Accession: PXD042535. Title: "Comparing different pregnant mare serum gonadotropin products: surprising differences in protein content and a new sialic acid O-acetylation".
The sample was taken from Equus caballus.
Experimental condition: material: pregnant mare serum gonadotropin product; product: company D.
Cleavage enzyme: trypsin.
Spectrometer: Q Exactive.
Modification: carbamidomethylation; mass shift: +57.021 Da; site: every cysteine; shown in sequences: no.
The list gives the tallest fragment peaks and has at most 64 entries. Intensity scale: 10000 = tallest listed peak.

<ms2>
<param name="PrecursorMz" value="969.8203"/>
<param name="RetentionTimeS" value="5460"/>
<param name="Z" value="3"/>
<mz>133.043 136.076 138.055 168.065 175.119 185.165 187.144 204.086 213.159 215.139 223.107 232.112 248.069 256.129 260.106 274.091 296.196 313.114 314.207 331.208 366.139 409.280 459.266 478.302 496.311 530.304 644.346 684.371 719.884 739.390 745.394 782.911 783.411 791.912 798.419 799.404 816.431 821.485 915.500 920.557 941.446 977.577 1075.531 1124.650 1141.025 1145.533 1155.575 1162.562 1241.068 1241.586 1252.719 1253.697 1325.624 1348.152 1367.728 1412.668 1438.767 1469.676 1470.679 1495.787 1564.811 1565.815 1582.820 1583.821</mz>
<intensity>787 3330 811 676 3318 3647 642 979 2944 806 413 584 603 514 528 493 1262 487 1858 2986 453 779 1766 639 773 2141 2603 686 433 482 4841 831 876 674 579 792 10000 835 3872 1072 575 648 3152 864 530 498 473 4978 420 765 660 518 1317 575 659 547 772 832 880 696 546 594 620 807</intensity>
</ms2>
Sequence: VLTLSLGHVGFQDAGSYSCVATNAQGVR
Match confidence: firm, 99%
Modified residues: only the fixed ones | Chemical formula: C125H199N37O41S | Cleavages seen: 21 of 27 | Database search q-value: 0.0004 | Protein: Macrophage colony-stimulating factor 1 receptor (CSF1R, A0A9L0S2G1) | Position in protein: 260-287 | Residues the ladder does not order: V1-L2, L4-L6, G7-H8, Q12-D13, G26-V27
Ions assigned:
y8: 816.431
y11: 1162.562
y7: 745.394
y9: 915.500
a2: 185.165
immonium Y: 136.076
y1: 175.119
y10: 1075.531
y3: 331.208
b2: 213.159
y6: 644.346
y5: 530.304
b3: 314.207
y4: 459.266
y12: 1325.624
b3-H2O: 296.196
b9: 920.557
y14 isotope: 1470.679
b16-H2O++ isotope: 783.411
b11: 1124.650
b8: 821.485
y14: 1469.676
b16-H2O++: 782.911
b16 isotope: 1583.821
internal LT: 215.139
y8-NH3: 799.404
immonium C(cam): 133.043
b4-H2O: 409.280
b5-H2O: 496.311
b14: 1438.767
b15: 1495.787
b13++: 684.371
b16++: 791.912
b13: 1367.728
b10: 977.577
internal LT-CO: 187.144
b16: 1582.820
internal SC: 248.069
b16-H2O isotope: 1565.815
internal CV-CO: 232.112
y8-H2O: 798.419
y26++: 1348.152
y13: 1412.668
b16-H2O: 1564.811
y22++: 1141.025
internal CV: 260.106
y11-NH3: 1145.533
b15-H2O++: 739.390
b14++: 719.884